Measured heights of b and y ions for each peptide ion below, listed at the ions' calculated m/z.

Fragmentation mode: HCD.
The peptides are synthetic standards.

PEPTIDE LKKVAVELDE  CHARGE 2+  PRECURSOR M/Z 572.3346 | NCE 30
148.060 43 y1
242.186 18 b2
263.087 100 y2
370.281 9 b3
376.171 18 y3
384.753 12 b7^2
441.295 14 b8^2
469.350 18 b4
498.808 65 b9^2
505.214 12 y4
515.793 6 y9^2
540.387 15 b5
604.282 3 y5
639.455 34 b6
768.498 38 b7
774.388 4 y7
881.582 33 b8
902.483 26 y8
996.609 12 b9
1030.578 5 y9

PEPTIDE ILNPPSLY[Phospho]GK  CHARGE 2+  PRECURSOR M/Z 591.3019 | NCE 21
227.175 33 b2
341.218 62 b3
372.670 2 y6^2
421.196 18 y7^2
438.271 2 b4
447.164 1 y3
478.218 73 y8^2
534.760 8 y9^2
647.280 3 y5
744.333 12 y6
841.386 100 y7
955.428 32 y8
1068.513 2 y9

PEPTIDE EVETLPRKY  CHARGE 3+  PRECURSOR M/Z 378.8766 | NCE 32
182.081 8 y1
229.118 3 b2
282.169 18 y4^2
310.176 3 y2
338.711 7 y5^2
389.235 2 y6^2
453.756 2 y7^2
466.277 10 y3
563.330 100 y4
676.414 15 y5
777.462 8 y6
906.504 1 y7

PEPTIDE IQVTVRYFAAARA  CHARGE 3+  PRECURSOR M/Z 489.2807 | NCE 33
242.150 15 b2
317.193 1 y3
388.230 3 y4
459.267 4 y5
463.254 2 y8^2
512.788 4 y9^2
563.312 30 y10^2
606.336 3 y6
612.846 100 y11^2
676.875 53 y12^2
769.399 4 y7

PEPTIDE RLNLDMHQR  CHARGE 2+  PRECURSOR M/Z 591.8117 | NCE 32
175.119 77 y1
303.178 9 y2
440.236 9 y3
440.727 6 b7^2
497.319 4 b4
504.756 16 b8^2
513.761 7 y8^2
571.277 100 y4
612.346 96 b5
686.304 11 y5
743.387 21 b6
799.388 7 y6
880.446 20 b7
913.431 15 y7
1008.504 19 b8
1026.515 21 y8

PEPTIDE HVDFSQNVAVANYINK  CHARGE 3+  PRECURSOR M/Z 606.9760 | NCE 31
147.113 25 y1
237.135 12 b2
250.119 3 b4^2
261.156 31 y2
293.635 5 b5^2
352.162 10 b3
357.664 3 b6^2
374.240 17 y3
411.229 3 y7^2
414.685 35 b7^2
464.220 30 b8^2
499.230 31 b4
499.738 8 b9^2
537.303 12 y4
586.262 26 b5
617.333 13 y11^2
651.346 23 y5
714.321 45 b6
722.383 71 y6
821.452 56 y7
828.363 100 b7
892.489 83 y8
927.432 11 b8
991.557 10 y9
998.469 14 b9
1105.600 3 y10

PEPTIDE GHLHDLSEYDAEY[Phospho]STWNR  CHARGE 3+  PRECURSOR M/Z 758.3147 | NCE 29
175.119 11 y1
195.088 8 b2
289.162 32 y2
445.212 37 b8^2
475.241 31 y3
526.743 21 b9^2
553.719 27 y8^2
560.258 12 b5
576.289 23 y4
584.257 98 b10^2
619.775 48 b11^2
663.321 76 y5
673.342 23 b6
684.297 24 b12^2
805.812 25 b13^2
889.416 48 b8
906.351 100 y6
1035.393 55 y7
1052.480 22 b9
1106.430 37 y8
1167.506 38 b10
1221.457 29 y9
1238.544 27 b11
1367.586 8 b12

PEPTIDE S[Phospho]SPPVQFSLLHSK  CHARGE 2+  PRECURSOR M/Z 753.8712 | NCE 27
234.145 5 y2
352.090 2 b3
371.204 6 y3
484.288 3 y4
597.372 2 y5
626.856 100 y11^2
670.372 3 y12^2
684.404 6 y6
831.472 8 y7
959.531 8 y8
1058.599 2 y9
1155.652 28 y10
1252.705 1 y11

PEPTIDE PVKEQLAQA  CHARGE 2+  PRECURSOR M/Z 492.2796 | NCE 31
197.128 42 b2
218.114 87 y2
289.151 27 y3
325.223 21 b3
348.208 28 b6^2
383.727 49 b7^2
447.756 58 b8^2
454.266 9 b4
582.325 40 b5
695.409 51 b6
766.446 100 b7
787.431 67 y7
886.499 26 y8

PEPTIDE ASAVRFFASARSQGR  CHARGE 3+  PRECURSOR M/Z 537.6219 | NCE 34
159.076 39 b2
175.119 100 y1
230.114 10 b3
232.140 6 y2
302.170 5 y5^2
329.182 9 b4
337.688 6 y6^2
360.199 10 y3
381.204 6 y7^2
390.214 8 b7^2
416.723 11 y8^2
447.231 45 y4
469.248 7 b9^2
485.283 17 b5
490.257 22 y9^2
563.791 91 y10^2
582.817 16 b11^2
632.352 45 b6
641.842 5 y11^2
674.369 10 y6
690.363 14 b13^2
718.873 94 b14^2
761.401 6 y7
779.420 22 b7
832.438 13 y8
850.457 14 b8
937.489 10 b9

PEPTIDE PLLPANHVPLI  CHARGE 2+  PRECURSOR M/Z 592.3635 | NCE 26
211.144 100 b2
324.228 40 b3
342.239 67 y3
372.214 8 b7^2
421.748 20 b8^2
430.753 5 y8^2
470.274 5 b9^2
487.295 9 y9^2
526.816 15 b10^2
743.420 9 b7
842.488 59 b8
860.499 72 y8
973.583 24 y9

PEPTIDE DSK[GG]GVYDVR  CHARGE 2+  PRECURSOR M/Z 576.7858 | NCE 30
175.119 8 y1
203.066 2 b2
274.187 66 y2
389.214 7 y3
445.204 18 b3
475.756 20 y7^2
502.226 4 b4
519.272 8 y8^2
552.278 25 y4
601.294 4 b5
651.346 11 y5
708.367 100 y6
879.384 3 b7
950.505 9 y7
1037.537 1 y8